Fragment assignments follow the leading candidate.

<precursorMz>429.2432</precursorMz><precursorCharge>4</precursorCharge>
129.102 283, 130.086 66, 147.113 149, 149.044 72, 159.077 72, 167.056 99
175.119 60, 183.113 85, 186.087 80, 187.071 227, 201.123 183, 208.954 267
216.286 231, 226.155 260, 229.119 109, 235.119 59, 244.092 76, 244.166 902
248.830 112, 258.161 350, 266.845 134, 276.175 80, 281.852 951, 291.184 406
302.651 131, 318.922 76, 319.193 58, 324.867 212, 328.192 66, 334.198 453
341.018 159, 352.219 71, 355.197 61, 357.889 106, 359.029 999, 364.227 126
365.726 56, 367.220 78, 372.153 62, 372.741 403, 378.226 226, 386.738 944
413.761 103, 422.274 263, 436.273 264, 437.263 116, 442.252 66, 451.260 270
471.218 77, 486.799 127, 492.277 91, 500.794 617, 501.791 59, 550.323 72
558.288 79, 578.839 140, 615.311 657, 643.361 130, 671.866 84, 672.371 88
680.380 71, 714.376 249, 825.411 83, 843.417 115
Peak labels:
- y1, 147.113
- y2, 244.166
- y5, 558.288
- y6, 615.311
- y7, 714.376
- y8, 843.417
- b6^2, 386.738
- b6^3, 258.161
- b7^2, 436.273
- b7^3, 291.184
- b8^2, 500.794
- b8^3, 334.198
- b9^2, 550.323
- b9^3, 367.220
- b10^2, 578.839
- b11^2, 643.361
- b12^2, 671.866
- y1-18, 129.102
- y1-17, 130.086
- y2-18, 226.155
- y3-17, 355.197
- y8-18, 825.411
- b6-17^2, 378.226
- b8-17^2, 492.277
- internal GE-28, 159.077
- internal GQ, 186.087
- internal GE, 187.071
- internal VE-28, 201.123
- internal VE, 229.119
- internal PH, 235.119
- internal GEG, 244.092
- internal GEGQ, 372.153
- b12^2 M+1, 672.371
Interpretation: RRPKPHVEVGEGQPK
Certainty: 99%
Modifications: none
Calculated mass: 1712.9434 Da
Mass error: +0.2 ppm
Backbone bonds with an ion: 9 of 14
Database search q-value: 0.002
From protein: Nuclease sensitive element binding protein (EmuJ_000490500, A0A068Y5S9)
Residues: 110-124
Observed mass: 1712.944 Da
Termini: one end was not made by the enzyme

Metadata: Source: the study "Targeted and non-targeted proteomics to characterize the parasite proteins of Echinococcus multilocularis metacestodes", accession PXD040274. The sample material stems from Echinococcus multilocularis. Sample details: material: metacestode vesicle tissue; method: nanoLC C18, Q Exactive, data-dependent label-free. Proteolysis: trypsin. Fragmentation method: HCD.